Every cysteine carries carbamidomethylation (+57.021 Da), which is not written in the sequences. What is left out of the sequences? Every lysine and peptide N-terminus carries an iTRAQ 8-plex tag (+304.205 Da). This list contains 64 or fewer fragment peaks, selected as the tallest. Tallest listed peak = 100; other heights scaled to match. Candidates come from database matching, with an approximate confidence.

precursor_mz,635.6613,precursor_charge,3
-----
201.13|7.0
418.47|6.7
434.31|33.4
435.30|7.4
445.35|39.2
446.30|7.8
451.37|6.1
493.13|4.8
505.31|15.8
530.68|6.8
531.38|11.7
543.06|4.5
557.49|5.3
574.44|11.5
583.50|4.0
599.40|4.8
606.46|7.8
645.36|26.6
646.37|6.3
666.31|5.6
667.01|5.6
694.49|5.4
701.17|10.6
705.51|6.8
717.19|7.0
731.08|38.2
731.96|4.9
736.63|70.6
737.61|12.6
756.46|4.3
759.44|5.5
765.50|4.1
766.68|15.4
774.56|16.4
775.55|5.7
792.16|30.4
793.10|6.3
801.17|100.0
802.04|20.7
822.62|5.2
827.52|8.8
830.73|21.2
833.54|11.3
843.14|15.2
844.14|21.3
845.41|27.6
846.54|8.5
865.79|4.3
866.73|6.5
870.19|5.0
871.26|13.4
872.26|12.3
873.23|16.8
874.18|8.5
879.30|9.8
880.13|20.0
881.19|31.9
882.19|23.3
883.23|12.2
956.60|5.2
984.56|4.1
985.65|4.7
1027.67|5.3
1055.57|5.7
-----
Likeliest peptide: EAEAQARAEAEAQAR, secure
Modified residues: only the fixed ones; Molecular formula: C70[13C]7H129N26[15N]O29; Error: -1.8 ppm; Explained intensity: 45%; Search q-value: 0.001; Measured neutral mass: 1903.962 Da; Order not fixed by the main ion series: E3-A4, A6-R7, A14-R15
Explained peaks: b1 (434.31) | b1+i (435.30) | y4 (445.35) | y4+i (446.30) | b2 (505.31) | y5 (574.44) | a3 (606.46) | y6 (645.36) | y6+i (646.37) | b10²⁺ (666.31) | y13²⁺ (701.17) | b4 (705.51) | b11²⁺ (731.08) | y14²⁺ (736.63) | y7-H2O (756.46) | b12²⁺ (766.68) | y7 (774.56) | y7+i (775.55) | b13²⁺ (830.73) | b5 (833.54) | y8 (845.41) | y8+i (846.54) | y9-NH3 (984.56) | y10-NH3 (1055.57)

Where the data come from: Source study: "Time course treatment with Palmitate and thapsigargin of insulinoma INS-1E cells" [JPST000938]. Organism: Rattus rattus. Sample conditions: material: INS-1E insulinoma cells; strain: INS-1E. Cleaved with trypsin. Spectra were recorded on LTQ Orbitrap Velos using CID fragmentation. Fragment m/z values are accurate only to about 0.5.